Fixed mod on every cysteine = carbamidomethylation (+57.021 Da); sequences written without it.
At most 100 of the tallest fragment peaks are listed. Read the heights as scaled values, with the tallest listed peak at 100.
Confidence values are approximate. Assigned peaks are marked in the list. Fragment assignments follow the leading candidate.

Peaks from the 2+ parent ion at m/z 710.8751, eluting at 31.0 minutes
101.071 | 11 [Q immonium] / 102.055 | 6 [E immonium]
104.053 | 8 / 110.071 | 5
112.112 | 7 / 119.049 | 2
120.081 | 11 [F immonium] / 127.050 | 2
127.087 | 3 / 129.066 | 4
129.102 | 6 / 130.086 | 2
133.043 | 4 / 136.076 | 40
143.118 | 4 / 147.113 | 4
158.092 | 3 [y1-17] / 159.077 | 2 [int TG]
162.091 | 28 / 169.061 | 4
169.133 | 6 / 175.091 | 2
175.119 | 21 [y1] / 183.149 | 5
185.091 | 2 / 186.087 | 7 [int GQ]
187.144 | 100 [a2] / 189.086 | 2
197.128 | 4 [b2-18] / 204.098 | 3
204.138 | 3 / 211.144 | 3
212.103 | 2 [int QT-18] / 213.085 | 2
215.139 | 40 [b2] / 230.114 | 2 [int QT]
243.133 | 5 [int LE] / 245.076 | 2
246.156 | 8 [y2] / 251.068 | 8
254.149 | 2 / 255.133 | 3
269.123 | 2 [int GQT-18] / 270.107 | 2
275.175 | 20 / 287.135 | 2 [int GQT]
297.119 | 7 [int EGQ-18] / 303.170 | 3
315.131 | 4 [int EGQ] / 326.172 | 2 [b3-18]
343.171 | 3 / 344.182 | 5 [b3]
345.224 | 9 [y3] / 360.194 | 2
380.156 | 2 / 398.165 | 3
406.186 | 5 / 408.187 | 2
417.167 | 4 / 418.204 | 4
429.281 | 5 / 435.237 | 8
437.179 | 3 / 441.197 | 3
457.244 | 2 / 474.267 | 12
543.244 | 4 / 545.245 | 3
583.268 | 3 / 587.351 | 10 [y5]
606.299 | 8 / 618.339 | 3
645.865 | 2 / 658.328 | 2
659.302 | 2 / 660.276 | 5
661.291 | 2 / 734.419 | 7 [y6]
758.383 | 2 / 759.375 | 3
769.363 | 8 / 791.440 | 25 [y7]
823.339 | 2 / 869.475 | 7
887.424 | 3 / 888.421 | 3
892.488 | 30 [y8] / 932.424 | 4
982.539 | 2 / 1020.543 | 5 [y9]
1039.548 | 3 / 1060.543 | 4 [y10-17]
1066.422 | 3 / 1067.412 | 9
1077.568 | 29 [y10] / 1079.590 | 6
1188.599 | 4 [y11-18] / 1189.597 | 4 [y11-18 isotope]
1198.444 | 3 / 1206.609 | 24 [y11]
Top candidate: TLEGQTGFVE(+14.02)VAR (0.30)
Neutral mass: 1419.736 Da

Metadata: Tissue lysed in urea buffer with protease inhibitors, 10 kDa ultrafiltration, TCEP reduction, iodoacetamide alkylation, acetone precipitation, trypsin digestion, C18 desalting; Easy-nanoLC 1200 with Q Exactive Plus, positive mode, HCD data-dependent acquisition. Experimental condition: organism: Heteractis magnifica; material: tentacle tissue. For digestion, trypsin was used. The method of fragmentation was HCD.